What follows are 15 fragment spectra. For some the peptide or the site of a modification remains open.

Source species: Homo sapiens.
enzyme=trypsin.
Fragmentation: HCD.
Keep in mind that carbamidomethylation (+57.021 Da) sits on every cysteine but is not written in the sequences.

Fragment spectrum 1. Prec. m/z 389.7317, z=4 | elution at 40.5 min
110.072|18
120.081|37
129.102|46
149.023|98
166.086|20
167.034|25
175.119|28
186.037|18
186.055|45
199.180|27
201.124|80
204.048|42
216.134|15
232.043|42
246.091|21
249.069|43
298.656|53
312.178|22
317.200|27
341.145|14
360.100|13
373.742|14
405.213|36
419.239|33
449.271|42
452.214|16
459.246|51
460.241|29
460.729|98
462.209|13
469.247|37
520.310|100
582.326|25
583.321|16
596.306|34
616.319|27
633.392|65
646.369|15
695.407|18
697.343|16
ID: DLKPENLLLASKSK
Confidence: 90%
Calculated monoisotopic mass: 1554.8981 Da
Peak identities: y1-H2O at 129.102, a2 at 201.124, y2-H2O at 216.134, y6++ at 317.200, internal PEN at 341.145, y7++ at 373.742, y4 at 449.271, y5 at 520.310, y6 at 633.392

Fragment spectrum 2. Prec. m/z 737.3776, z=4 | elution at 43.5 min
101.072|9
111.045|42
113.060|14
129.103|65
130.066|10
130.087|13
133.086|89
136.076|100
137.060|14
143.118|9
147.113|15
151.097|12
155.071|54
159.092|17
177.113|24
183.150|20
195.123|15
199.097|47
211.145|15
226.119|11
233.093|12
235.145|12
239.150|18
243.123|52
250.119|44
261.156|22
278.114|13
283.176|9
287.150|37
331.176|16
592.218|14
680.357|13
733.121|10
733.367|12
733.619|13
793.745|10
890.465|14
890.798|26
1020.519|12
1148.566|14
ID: NYYKLRTEGDGVYTLNNEKQWINK
Confidence: 60%
Runners-up: none of these [40%]
Peak identities: imm Q at 101.072, y1-H2O at 129.103, y1-NH3 at 130.087, imm Y at 136.076, y1 at 147.113, imm W at 159.092, a2 at 250.119, y2 at 261.156, b2 at 278.114, precursor-NH3++++ at 733.121, precursor-NH3++++ 13C at 733.367, precursor-NH3++++ 13C2 at 733.619, y22+++ at 890.465, y22+++ 13C at 890.798

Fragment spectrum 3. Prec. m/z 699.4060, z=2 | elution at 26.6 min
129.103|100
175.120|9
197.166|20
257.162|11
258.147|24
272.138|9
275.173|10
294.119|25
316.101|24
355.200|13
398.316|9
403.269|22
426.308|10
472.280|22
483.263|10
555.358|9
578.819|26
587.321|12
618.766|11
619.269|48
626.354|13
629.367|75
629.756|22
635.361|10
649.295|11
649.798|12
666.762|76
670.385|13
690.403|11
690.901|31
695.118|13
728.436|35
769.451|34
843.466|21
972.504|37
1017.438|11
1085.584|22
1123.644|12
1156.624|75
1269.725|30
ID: KIALEDVPEKQK
Confidence: 99%
Calculated monoisotopic mass: 1396.7926 Da
Peak identities: y1-H2O at 129.103, y2-H2O at 257.162, y2-NH3 at 258.147, y2 at 275.173, internal PEK at 355.200, a4 at 398.316, y3 at 403.269, b4 at 426.308, internal PEKQ at 483.263, b5 at 555.358, y10++ at 578.819, b11++ at 626.354, y5 at 629.367, y11++ at 635.361, b6 at 670.385, precursor-H2O++ at 690.403, precursor-NH3++ at 690.901, y6 at 728.436, b7 at 769.451, y7 at 843.466, y8 at 972.504, y9 at 1085.584, b10 at 1123.644, y10 at 1156.624, y11 at 1269.725

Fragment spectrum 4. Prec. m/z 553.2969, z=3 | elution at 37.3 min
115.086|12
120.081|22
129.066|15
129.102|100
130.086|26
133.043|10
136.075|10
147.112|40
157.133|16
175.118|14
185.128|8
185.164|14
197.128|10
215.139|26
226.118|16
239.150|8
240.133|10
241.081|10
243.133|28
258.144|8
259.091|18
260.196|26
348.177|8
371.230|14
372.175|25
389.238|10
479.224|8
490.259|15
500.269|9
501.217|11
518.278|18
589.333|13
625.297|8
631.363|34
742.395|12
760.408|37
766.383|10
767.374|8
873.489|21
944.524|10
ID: QKQQEAALELEELK selected as M+1
Confidence: 90%
Calculated monoisotopic mass: 1655.8730 Da
Peak identities: b2-H2O++ at 120.081, y1-H2O at 129.102, y1-NH3 at 130.086, y1 at 147.112, internal AL-CO at 157.133, internal AL at 185.128, internal LE-CO at 215.139, b2-H2O at 239.150, b2-NH3 at 240.133, internal EE-H2O at 241.081, internal LE at 243.133, internal EE at 259.091, y2 at 260.196, b6-H2O++ at 348.177, y3-H2O at 371.230, internal ELE at 372.175, y3 at 389.238, y4-H2O at 500.269, internal ELEE at 501.217, y4 at 518.278, b5-NH3 at 625.297, y5 at 631.363, y6-H2O at 742.395, y6 at 760.408, b7-H2O at 766.383, y7 at 873.489, y8 at 944.524

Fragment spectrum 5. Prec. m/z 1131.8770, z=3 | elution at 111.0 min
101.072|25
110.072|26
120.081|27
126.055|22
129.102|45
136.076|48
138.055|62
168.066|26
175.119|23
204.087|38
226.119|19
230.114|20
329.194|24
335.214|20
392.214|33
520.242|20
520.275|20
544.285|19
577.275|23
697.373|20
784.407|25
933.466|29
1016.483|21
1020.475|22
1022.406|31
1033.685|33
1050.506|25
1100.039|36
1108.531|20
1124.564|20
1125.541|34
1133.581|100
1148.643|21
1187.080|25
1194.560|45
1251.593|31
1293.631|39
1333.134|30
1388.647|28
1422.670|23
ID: KDIENQYETQITQIEHEVSSSGQEVQSSAK selected as M+1
Confidence: 90%
Calculated monoisotopic mass: 3391.6016 Da
Peak identities: imm Q at 101.072, imm H at 110.072, y1-H2O at 129.102, imm Y at 136.076, b2-H2O at 226.119, internal TQ at 230.114, y4 at 392.214, y5 at 520.275, y9 at 933.466, b8 at 1020.475, b17++ at 1050.506, b18++ at 1100.039, precursor-H2O+++ at 1125.541, b20++ at 1187.080, y12 at 1194.560, y23++ at 1251.593, y13 at 1293.631, y24++ at 1333.134, y25-NH3++ at 1388.647, y14 at 1422.670

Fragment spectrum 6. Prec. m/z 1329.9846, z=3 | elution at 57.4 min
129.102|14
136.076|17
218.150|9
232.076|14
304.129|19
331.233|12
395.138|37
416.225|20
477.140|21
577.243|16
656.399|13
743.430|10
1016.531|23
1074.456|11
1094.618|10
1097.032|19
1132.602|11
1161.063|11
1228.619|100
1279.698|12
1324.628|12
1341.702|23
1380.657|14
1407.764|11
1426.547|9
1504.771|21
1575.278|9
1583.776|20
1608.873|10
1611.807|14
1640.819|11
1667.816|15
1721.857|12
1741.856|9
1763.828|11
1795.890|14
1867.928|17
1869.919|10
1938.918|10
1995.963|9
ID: ACYLSINPQ[Deamidated]KDETLETEKAQYYLPDGSTIEIGPSR
Confidence: 85%
Runners-up: none of these [15%]
Calculated monoisotopic mass: 3986.9095 Da
Peak identities: imm Y at 136.076, b2 at 232.076, b3 at 395.138, y4 at 416.225, b5-H2O at 577.243, y10 at 1016.531, b19++ at 1097.032, b20++ at 1161.063, y12 at 1228.619, y13 at 1341.702, b23++ at 1380.657, y14 at 1504.771, y28-NH3++ at 1575.278, y28++ at 1583.776, y29++ at 1640.819, y15 at 1667.816, b15 at 1763.828, y16 at 1795.890, y33-H2O++ at 1869.919

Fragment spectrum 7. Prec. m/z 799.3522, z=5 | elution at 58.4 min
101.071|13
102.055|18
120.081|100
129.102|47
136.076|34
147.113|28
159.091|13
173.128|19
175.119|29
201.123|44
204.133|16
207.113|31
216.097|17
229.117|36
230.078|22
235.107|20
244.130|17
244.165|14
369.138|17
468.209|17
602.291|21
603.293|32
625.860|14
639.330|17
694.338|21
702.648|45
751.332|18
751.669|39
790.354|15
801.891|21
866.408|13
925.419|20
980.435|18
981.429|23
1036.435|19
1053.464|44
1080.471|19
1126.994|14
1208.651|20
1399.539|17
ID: KPATPAEDDEDDDIDLFGSDN[Deamidated]EEEDKEAAQLREER
Confidence: 90%
Calculated monoisotopic mass: 3991.7203 Da
Peak identities: imm Q at 101.071, imm E at 102.055, imm F at 120.081, y1 at 175.119, y18+++ at 702.648, y19+++ at 751.669, y13++ at 801.891, y14++ at 866.408, b9 at 925.419, y25+++ at 980.435, y16++ at 981.429, y18++ at 1053.464, y19++ at 1126.994, b13 at 1399.539

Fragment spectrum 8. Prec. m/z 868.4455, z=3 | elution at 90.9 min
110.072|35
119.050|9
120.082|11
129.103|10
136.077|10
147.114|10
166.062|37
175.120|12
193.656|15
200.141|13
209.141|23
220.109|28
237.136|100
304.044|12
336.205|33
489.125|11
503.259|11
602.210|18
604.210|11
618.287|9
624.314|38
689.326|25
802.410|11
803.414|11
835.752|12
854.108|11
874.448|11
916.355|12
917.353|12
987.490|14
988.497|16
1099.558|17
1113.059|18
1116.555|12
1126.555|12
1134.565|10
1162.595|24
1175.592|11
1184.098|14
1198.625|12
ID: VHVGDEDFVHLRVFQ[Deamidated]SLPHENK
Confidence: 55%
Runners-up: none of these [45%]
Peak identities: imm H at 110.072, imm F at 120.082, y1-H2O at 129.103, y1 at 147.114, a2 at 209.141, b2 at 237.136, b3 at 336.205, y5 at 624.314, y19++ at 1134.565, y20-NH3++ at 1175.592, y20++ at 1184.098

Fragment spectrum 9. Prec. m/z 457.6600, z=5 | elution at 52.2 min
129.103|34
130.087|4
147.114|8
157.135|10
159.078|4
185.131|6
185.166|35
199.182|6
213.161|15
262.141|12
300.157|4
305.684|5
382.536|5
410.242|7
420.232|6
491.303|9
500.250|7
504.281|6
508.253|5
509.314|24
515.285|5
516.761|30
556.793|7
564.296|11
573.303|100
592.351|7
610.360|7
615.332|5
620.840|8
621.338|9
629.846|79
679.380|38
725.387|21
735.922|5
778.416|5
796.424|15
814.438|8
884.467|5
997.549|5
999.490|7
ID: EGLKVTDAIVLLDREQGGKDK
Confidence: 90%
Calculated monoisotopic mass: 2283.2434 Da
Peak identities: y1-H2O at 129.103, y1-NH3 at 130.087, y1 at 147.114, internal AI-CO at 157.135, a2 at 159.078, internal AI at 185.131, internal IV-CO at 185.166, internal IV at 213.161, y2 at 262.141, b3 at 300.157, b6-H2O++ at 305.684, y10+++ at 382.536, b4-H2O at 410.242, y11+++ at 420.232, y5 at 504.281, b5-H2O at 509.314, y9++ at 516.761, y10-H2O++ at 564.296, y10++ at 573.303, b6-H2O at 610.360, y11-H2O++ at 620.840, y11-NH3++ at 621.338, y11++ at 629.846, y12++ at 679.380, b7-H2O at 725.387, y13++ at 735.922, b8-H2O at 796.424, b8 at 814.438

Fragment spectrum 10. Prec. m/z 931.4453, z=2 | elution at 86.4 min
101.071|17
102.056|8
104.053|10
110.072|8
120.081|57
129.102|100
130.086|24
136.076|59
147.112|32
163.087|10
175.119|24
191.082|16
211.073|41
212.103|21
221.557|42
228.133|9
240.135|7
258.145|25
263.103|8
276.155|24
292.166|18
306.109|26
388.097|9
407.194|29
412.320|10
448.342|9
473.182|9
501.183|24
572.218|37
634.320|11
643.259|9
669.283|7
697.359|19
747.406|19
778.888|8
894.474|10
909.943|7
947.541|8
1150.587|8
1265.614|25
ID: [Carbamyl]-FDYKDQQFLNLMEK
Confidence: 99%
Calculated monoisotopic mass: 1860.8716 Da
Peak identities: imm Q at 101.071, imm E at 102.056, imm M at 104.053, imm F at 120.081, y1-H2O at 129.102, y1-NH3 at 130.086, imm Y at 136.076, y1 at 147.112, a1 at 163.087, b1 at 191.082, internal LN at 228.133, y2-H2O at 258.145, y2 at 276.155, internal YK at 292.166, b2 at 306.109, y3 at 407.194, y5 at 634.320, y11++ at 697.359, y6 at 747.406, y12++ at 778.888, y7 at 894.474, y9 at 1150.587, y10 at 1265.614

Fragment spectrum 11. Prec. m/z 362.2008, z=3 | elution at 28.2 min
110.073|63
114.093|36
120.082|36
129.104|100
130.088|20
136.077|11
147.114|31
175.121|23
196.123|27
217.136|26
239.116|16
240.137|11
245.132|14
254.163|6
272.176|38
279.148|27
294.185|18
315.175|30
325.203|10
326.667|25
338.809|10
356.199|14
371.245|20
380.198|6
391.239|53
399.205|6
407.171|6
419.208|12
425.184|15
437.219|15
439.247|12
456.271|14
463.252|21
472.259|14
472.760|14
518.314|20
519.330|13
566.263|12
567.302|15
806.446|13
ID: [Acetyl]-VHTGEKPFK
Confidence: 99%
Calculated monoisotopic mass: 1083.5713 Da
Peak identities: imm H at 110.073, a1 at 114.093, imm F at 120.082, y1-H2O at 129.104, y1-NH3 at 130.088, y1 at 147.114, y3++ at 196.123, internal PF-CO at 217.136, internal HT at 239.116, internal PF at 245.132, b2 at 279.148, y2 at 294.185, y8+++ at 315.175, precursor-H2O+++ at 356.199, b3 at 380.198, y3 at 391.239, b4-H2O at 419.208, internal HTGE at 425.184, b4 at 437.219, y8-H2O++ at 463.252, y8++ at 472.259, y8++ 13C at 472.760, y4 at 519.330, b5 at 566.263, y7 at 806.446

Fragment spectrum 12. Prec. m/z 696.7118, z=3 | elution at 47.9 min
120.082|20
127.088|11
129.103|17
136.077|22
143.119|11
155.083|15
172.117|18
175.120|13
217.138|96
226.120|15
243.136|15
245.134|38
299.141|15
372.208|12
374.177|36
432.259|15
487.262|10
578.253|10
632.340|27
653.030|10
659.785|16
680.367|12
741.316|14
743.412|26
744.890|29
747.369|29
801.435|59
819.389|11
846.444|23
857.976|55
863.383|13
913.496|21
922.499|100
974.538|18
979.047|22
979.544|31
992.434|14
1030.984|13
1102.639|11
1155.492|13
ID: MLEILEQ[Deamidated]QKKVDAETVGR
Confidence: 50%
Runners-up: MLEILEQQ[Deamidated]KKVDAETVGR [45%]
Peak identities, taking the likeliest candidate: y1 at 175.120, a2 at 217.138, internal LE at 243.136, b2 at 245.134, b3 at 374.177, y4 at 432.259, b4 at 487.262, y6 at 632.340, y17+++ at 653.030, y12++ at 680.367, y13++ at 744.890, y7 at 747.369, y14++ at 801.435, y8 at 846.444, y15++ at 857.976, y16-H2O++ at 913.496, y16++ at 922.499, y9 at 974.538, y17++ at 979.047, y17++ 13C at 979.544, y10 at 1102.639

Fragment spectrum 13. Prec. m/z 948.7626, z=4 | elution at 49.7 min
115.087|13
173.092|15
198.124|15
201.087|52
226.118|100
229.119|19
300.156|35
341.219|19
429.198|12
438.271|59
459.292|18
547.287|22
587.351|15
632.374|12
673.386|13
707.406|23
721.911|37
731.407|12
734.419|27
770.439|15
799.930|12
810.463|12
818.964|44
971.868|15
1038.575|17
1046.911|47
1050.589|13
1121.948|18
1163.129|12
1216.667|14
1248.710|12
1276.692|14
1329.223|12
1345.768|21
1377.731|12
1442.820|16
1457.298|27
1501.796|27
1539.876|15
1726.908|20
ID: AEVEPQPQPEPTPVREEIKPPPPPLPPHPATPPPK selected as M+1
Confidence: 85%
Runners-up: none of these [15%]
Calculated monoisotopic mass: 3790.0094 Da
Peak identities: a2 at 173.092, internal PQ-CO at 198.124, b2 at 201.087, internal PQ at 226.118, internal EV at 229.119, b3 at 300.156, y3 at 341.219, b4 at 429.198, y4 at 438.271, y13++ at 673.386, y7 at 707.406, y14++ at 721.911, y15++ at 770.439, y16++ at 818.964, y10 at 1038.575, y12 at 1248.710, y13 at 1345.768, y14 at 1442.820, y15 at 1539.876

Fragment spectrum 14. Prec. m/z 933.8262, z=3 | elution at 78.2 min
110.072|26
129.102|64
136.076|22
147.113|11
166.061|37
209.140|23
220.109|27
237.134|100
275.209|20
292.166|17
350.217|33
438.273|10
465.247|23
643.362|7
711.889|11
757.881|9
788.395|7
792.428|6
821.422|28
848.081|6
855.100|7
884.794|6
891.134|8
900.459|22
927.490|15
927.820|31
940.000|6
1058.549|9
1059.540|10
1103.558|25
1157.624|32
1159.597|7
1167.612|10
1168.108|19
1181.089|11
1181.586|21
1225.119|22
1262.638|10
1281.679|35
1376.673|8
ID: VHLDKAQQNNVEHKVETFSGVYKK selected as M+1
Confidence: 90%
Calculated monoisotopic mass: 2797.4511 Da
Peak identities: imm H at 110.072, y1-H2O at 129.102, imm Y at 136.076, y1 at 147.113, a2 at 209.140, b2 at 237.134, y2 at 275.209, internal YK at 292.166, b3 at 350.217, y3 at 438.273, b4 at 465.247, y11++ at 643.362, y12++ at 711.889, b7 at 792.428, b14++ at 821.422, precursor-H2O+++ at 927.490, precursor-NH3+++ at 927.820, y16++ at 940.000, y9 at 1058.549, b18++ at 1059.540, y19++ at 1103.558, y10 at 1157.624, y20++ at 1167.612, y20++ 13C at 1168.108, b21++ at 1181.089, b21++ 13C at 1181.586, y21++ at 1225.119, b22++ at 1262.638, y22++ at 1281.679, b12 at 1376.673

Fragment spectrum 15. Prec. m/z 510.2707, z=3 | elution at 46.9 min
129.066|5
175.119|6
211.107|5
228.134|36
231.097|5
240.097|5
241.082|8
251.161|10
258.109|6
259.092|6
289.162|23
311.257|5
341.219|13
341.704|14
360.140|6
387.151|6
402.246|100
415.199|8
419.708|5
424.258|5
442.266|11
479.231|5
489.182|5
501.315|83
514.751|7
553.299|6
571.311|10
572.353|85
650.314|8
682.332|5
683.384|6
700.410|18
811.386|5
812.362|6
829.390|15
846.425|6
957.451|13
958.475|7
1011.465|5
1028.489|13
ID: LNITEEQ[Deamidated]QAVLNR
Confidence: 99%
Calculated monoisotopic mass: 1527.7893 Da
Peak identities: y1 at 175.119, b2-NH3 at 211.107, b2 at 228.134, internal TE at 231.097, internal EE-H2O at 241.082, y4++ at 251.161, internal Q[Deamidated]Q at 258.109, internal EE at 259.092, y2 at 289.162, b3 at 341.219, internal TEE at 360.140, internal EQ[Deamidated]Q at 387.151, y3 at 402.246, b4-H2O at 424.258, b4 at 442.266, internal TEEQ[Deamidated] at 489.182, y4 at 501.315, b5-H2O at 553.299, b5 at 571.311, y5 at 572.353, y6-NH3 at 683.384, y6 at 700.410, b7-H2O at 811.386, b7-NH3 at 812.362, b7 at 829.390, b8 at 957.451, b9-NH3 at 1011.465, b9 at 1028.489